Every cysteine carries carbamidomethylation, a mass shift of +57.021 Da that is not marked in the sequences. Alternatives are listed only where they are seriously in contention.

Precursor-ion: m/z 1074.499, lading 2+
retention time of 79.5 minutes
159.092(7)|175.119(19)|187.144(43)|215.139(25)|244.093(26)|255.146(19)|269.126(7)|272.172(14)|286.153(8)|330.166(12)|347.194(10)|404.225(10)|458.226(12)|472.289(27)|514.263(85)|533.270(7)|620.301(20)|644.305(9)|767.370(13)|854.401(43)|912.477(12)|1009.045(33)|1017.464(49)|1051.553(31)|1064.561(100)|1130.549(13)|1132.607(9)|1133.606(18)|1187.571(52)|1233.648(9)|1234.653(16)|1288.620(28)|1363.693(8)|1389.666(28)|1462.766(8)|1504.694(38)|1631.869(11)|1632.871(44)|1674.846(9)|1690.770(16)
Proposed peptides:
1. TIDQWDTTGLYSFSEQTR (very strong)
Modifications: none | Explained intensity: 50% | Protein: Mothers against decapentaplegic homolog 2 (SMAD2, Q15796)
Explained peaks:
159.092(7) immonium W|175.119(19) y1|187.144(43) a2|215.139(25) b2|244.093(26) internal DQ|255.146(19) ?|269.126(7) ?|272.172(14) ?|286.153(8) ?|330.166(12) b3|347.194(10) ?|404.225(10) y3|458.226(12) b4|472.289(27) ?|514.263(85) ?|533.270(7) y4|620.301(20) y5|644.305(9) b5|767.370(13) y6|854.401(43) y7|912.477(12) ?|1009.045(33) ?|1017.464(49) y8|1051.553(31) ?|1064.561(100) ?|1130.549(13) y9|1132.607(9) ?|1133.606(18) ?|1187.571(52) y10|1233.648(9) ?|1234.653(16) ?|1288.620(28) y11|1363.693(8) ?|1389.666(28) y12|1462.766(8) ?|1504.694(38) y13|1631.869(11) ?|1632.871(44) ?|1674.846(9) ?|1690.770(16) y14
Likely also present: ERLDGLVETPTGYIESLPR (2+), giving y2 272.172, b2 286.153, y4 472.289, b4 514.263, b8 912.477, y10 1132.607, y11 1233.648, y15 1631.869

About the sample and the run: The sample was prepared from Homo sapiens. Sample details: material: bladder tissue; method: LC-MS/MS, Q Exactive HF. Fragmentation used: HCD.